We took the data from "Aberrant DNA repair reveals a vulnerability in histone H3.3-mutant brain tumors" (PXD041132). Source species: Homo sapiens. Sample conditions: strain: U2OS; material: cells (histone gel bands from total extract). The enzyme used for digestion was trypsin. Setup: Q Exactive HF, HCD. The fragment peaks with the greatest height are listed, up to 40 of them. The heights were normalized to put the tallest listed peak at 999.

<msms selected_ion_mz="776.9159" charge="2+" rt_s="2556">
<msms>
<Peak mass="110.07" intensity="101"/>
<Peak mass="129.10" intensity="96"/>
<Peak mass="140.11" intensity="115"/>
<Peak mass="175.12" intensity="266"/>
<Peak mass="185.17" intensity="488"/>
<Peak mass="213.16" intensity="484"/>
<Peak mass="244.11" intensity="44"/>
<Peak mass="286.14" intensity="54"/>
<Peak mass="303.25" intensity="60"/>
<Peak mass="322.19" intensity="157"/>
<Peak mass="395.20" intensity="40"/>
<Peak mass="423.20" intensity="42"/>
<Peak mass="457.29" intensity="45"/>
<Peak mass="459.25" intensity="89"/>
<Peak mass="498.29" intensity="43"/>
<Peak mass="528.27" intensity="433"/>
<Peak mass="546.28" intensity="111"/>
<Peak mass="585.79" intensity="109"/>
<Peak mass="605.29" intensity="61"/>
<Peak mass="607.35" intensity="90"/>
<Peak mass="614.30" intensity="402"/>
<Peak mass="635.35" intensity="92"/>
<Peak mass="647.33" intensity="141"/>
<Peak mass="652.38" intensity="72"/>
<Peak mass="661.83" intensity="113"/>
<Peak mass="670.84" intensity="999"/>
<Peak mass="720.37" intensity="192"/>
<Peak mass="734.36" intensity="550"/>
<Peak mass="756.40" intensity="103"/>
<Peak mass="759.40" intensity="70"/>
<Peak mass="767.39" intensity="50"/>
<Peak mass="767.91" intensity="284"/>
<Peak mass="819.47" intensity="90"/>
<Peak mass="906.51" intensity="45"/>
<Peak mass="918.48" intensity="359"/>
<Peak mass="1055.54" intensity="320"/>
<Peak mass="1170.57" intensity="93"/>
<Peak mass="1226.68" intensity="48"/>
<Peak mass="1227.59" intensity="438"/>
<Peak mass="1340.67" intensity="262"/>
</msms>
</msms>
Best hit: LVIGDHK(+56.03)STSHFR
How sure: 0.90
Molecular formula: C69H109N21O20 | Precursor mass error: +0.9 ppm | Matched intensity: 88% | Bond coverage: 12 of 12 | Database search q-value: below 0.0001 | From protein: Small acidic protein (SMAP, O00193) | Precursor neutral mass: 1551.817 Da | Stretches of unproven order: none
Fragment matches:
  175.12 y1 +R
  322.19 y2 +F
  459.25 y3 +H
  546.28 y4 +S
  647.33 y5 +T
  734.36 y6 +S
  918.48 y7 +K(+56.03)
  1055.54 y8 +H
  528.27 y8++
  1170.57 y9 +D
  585.79 y9++
  1227.59 y10 +G
  614.30 y10++
  1340.67 y11 +I
  670.84 y11++
  720.37 y12++ +V
  213.16 b2 +LV
  498.29 b5 +IGD
  635.35 b6 +H
  819.47 b7 +K(+56.03)
  605.29 y10-H2O++
  661.83 y11-H2O++
  185.17 a2
  767.91 precursor-H2O++
  286.14 internal-IGD
  110.07 imm. H